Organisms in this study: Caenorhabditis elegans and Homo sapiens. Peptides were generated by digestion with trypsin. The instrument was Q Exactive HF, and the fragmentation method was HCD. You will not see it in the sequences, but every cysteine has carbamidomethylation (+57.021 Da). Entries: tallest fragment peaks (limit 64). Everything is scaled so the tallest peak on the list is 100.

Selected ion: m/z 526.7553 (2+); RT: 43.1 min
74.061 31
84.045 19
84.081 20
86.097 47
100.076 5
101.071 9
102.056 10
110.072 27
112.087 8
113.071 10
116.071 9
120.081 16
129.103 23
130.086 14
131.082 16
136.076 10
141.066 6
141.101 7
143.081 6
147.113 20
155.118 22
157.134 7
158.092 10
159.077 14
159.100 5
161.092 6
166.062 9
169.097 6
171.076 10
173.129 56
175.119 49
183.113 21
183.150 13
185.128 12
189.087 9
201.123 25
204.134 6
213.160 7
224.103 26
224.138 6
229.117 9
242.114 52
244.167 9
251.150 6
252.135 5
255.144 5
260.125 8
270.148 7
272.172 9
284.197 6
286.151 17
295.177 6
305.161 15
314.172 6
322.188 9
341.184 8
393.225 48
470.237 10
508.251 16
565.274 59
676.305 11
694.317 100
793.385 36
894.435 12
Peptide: ASTVEGDAFR
Est. probability: 99%
Modifications: none
Explained intensity: 63%
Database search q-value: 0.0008
Source protein: 2-oxoisovalerate dehydrogenase subunit alpha, mitochondrial (bckd-1A, O45924)
Taxon: Caenorhabditis elegans
Peak identities: immonium T = 74.061, immonium E-H2O = 84.045, immonium E = 102.056, immonium R-NH3 = 112.087, immonium F = 120.081, a2 = 131.082, b2-H2O = 141.066, y1-NH3 = 158.092, b2 = 159.077, internal-ST-CO = 161.092, internal-ST-H2O = 171.076, internal-TV-CO = 173.129, y1 = 175.119, internal-TV-H2O = 183.113, internal-ST = 189.087, internal-TV = 201.123, internal-VE = 229.117, b3-H2O = 242.114, b3 = 260.125, y2-NH3 = 305.161, y2 = 322.188, b4-H2O = 341.184, y3 = 393.225, y4 = 508.251, y5 = 565.274, y6-H2O = 676.305, y6 = 694.317, y7 = 793.385, y8 = 894.435